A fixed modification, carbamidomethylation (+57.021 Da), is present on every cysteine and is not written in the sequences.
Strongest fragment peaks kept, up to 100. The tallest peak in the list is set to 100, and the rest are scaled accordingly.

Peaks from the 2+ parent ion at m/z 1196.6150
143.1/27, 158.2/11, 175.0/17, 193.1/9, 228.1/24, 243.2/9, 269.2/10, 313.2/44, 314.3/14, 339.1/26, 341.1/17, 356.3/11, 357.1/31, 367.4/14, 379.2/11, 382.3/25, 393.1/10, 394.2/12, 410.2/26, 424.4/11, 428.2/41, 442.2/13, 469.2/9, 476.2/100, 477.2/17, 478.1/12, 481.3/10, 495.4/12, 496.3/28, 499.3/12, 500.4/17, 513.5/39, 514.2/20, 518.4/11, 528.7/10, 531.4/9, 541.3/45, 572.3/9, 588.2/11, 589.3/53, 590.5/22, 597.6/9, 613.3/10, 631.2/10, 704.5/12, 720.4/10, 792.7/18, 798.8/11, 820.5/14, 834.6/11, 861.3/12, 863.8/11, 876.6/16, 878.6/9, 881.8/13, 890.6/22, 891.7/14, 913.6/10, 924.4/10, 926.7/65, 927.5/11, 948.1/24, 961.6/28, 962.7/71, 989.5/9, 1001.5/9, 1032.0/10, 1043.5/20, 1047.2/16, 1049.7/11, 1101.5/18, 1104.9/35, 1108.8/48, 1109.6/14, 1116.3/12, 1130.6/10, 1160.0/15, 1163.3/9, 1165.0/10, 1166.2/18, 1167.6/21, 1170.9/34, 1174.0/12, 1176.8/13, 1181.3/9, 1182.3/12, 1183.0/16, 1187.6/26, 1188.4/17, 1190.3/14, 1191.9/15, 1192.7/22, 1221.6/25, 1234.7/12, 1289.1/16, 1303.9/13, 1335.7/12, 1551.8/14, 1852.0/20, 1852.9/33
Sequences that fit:
#1 LGGLEAPFGTDLIFAADDLPGFR	99%
Molecular formula: C111H166N26O33; Calculated monoisotopic mass: 2391.2111 Da; Stretches of unproven order: L1-G3, E5-A6, P7-L12, I13-F14, A15-D17, G21-F22
Fragment assignments: [(143.1, "a2"), (175.0, "y1"), (228.1, "b3"), (313.2, "a4"), (341.1, "b4"), (379.2, "y3"), (442.2, "a5"), (476.2, "y4"), (477.2, "y4 isotope"), (541.3, "b6"), (572.3, "y5-NH3"), (589.3, "y5"), (590.5, "y5 isotope"), (704.5, "y6"), (926.7, "y17 2+"), (961.6, "y9"), (1187.6, "parent-H2O 2+"), (1221.6, "y11"), (1852.0, "y17")]

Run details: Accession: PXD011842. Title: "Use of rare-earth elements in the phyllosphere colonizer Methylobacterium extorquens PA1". The analysed material came from Methylorubrum extorquens PA1. Conditions of this sample: strain: PA1; material: bacterial cells. Proteins were digested with trypsin. Tandem mass spectra were obtained on Orbitrap Fusion by means of HCD fragmentation. Fragments were measured at unit resolution, so match them within 0.5 m/z.